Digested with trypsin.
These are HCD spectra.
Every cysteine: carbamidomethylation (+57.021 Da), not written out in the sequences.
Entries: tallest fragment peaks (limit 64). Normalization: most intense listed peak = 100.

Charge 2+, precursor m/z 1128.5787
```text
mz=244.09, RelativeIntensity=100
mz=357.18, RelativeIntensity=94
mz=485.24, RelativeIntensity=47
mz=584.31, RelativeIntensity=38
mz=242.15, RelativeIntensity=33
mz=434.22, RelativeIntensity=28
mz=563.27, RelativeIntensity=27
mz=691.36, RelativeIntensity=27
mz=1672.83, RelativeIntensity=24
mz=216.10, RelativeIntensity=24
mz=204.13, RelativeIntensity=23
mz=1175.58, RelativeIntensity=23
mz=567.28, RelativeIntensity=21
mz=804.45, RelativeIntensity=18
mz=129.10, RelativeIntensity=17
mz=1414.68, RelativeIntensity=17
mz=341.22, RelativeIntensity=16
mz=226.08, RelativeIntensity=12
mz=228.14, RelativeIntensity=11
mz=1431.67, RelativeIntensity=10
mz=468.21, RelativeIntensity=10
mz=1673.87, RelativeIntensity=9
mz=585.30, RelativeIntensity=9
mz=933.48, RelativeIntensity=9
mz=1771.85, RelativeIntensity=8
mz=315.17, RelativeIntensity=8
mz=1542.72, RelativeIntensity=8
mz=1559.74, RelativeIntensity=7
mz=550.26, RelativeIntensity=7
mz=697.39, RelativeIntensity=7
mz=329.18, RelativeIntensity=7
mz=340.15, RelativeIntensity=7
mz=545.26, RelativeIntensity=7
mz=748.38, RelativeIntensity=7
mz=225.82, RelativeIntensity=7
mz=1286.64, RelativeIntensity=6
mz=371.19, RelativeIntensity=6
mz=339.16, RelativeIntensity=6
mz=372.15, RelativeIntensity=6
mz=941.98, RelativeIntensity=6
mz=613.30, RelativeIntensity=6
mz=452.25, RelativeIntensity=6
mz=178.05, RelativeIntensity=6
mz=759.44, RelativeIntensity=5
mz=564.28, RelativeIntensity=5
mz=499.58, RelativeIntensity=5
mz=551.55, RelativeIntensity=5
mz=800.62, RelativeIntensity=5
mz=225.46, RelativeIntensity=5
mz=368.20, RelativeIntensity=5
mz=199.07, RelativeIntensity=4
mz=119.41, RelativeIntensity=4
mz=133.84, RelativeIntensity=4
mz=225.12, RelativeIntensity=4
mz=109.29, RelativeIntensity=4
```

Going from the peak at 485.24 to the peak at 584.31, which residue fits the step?
Spacing 99.07 -> valine (V), residue mass 99.07.

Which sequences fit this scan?
NEIQVLQQQNQELKETEGK
Probability correct: 99%
Other candidates: none

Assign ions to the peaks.
- 204.13: y2
- 434.22: y4
- 563.27: y5
- 691.36: y6
- 804.45: y7
- 933.48: y8
- 1175.58: y10
- 1559.74: y13
- 1672.83: y14
- 244.09: b2
- 357.18: b3
- 485.24: b4
- 584.31: b5
- 697.39: b6
- 129.10: y1-H2O
- 315.17: y3-H2O
- 545.26: y5-H2O
- 1286.64: y11-NH3
- 1414.68: y12-NH3
- 1542.72: y13-NH3
- 941.98: y16-NH3++
- 226.08: b2-H2O
- 339.16: b3-H2O
- 340.15: b3-NH3
- 468.21: b4-NH3
- 567.28: b5-NH3
- 216.10: a2
- 329.18: a3
- 228.14: QV internal
- 242.15: IQ internal
- 341.22: IQV internal
- 371.19: EIQ internal
- 372.15: NQE internal

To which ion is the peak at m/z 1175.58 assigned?
Peak at m/z 1175.58, assigned y10: the last 10 residues (NQELKETEGK), charge 1+.

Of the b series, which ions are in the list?
b2, b3, b4, b5 and b6.

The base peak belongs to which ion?
At m/z 244.09: b2, corresponding to the first 2 residues (NE), charge 1+.